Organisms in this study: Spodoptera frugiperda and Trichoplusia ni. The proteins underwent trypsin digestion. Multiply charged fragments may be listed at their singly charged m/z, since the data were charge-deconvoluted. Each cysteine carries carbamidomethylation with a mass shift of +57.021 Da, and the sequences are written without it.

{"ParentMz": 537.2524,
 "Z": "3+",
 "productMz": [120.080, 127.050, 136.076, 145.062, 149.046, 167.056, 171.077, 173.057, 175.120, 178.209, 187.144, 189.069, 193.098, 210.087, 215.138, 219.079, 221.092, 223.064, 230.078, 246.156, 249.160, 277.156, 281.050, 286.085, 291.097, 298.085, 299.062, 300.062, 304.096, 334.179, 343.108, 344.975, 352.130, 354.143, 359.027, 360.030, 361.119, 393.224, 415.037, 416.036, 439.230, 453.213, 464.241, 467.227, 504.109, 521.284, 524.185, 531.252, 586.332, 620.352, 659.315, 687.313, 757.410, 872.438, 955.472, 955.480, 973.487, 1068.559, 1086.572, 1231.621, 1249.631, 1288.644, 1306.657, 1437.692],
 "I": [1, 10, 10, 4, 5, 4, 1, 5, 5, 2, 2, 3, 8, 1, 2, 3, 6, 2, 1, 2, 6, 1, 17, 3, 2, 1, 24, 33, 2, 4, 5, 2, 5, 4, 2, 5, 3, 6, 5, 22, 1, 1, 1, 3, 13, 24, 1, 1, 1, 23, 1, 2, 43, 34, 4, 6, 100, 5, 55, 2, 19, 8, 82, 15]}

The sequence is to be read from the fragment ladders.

The neutral mass calculated from the precursor m/z 537.2524 and charge 3+ is 1608.735 Da.

The y series goes from the C-terminus, and its starting value is water plus a proton (19.018):
y1 175.120: +156.102 = R
y2 246.156: +71.036 = A
y3 393.224: +147.068 = F
y4 521.284: +128.060 = Q
y5 620.352: +99.068 = V
y6 757.410: +137.058 = H
y7 872.438: +115.028 = D
y8 973.487: +101.049 = T
y9 1086.572: +113.085 = L/I
y10 1249.631: +163.059 = Y
y11 1306.657: +57.026 = G
y12 1437.692: +131.035 = M
From the last y ion up to MH+: 172.05 = maybe D + G; order not shown

Here is the b series, read from the N-terminus and starting from a proton (1.007):
b2 173.057: +172.050 = maybe D + G; order not shown
b3 304.096: +131.039 = M
b4 361.119: +57.023 = G
b5 524.185: +163.066 = Y

Sequence with mass gaps: [172.050 Da]MGYLTDHVQFAR. Mass does not tell L from I, so L stands for either.

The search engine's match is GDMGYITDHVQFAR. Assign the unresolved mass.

Gap 172.050 -> GD (172.048)
Total: 1608.735 Da calculated, 1608.735 Da from the precursor.

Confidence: very high, 99%
Peak identities: 175.120: y1 +R | 246.156: y2 +A | 393.224: y3 +F | 521.284: y4 +Q | 620.352: y5 +V | 757.410: y6 +H | 872.438: y7 +D | 973.487: y8 +T | 1086.572: y9 +I | 1249.631: y10 +Y | 1306.657: y11 +G | 1437.692: y12 +M | 173.057: b2 +GD | 304.096: b3 +M | 361.119: b4 +G | 524.185: b5 +Y | 955.472: y8-18 | 1068.559: y9-18 | 1231.621: y10-18 | 1288.644: y11-18 | 286.085: b3-18 | 343.108: b4-18 | 145.062: a2 | 531.252: precursor-18^3+ | 187.144: internal-IT-28 | 189.069: internal-MG | 193.098: internal-GY-28 | 215.138: internal-IT | 221.092: internal-GY | 249.160: internal-YI-28 | 277.156: internal-YI | 334.179: internal-GYI | 352.130: internal-MGY | 354.143: internal-TDH | 453.213: internal-TDHV | 467.227: internal-ITDH | 120.080: imm. F | 136.076: imm. Y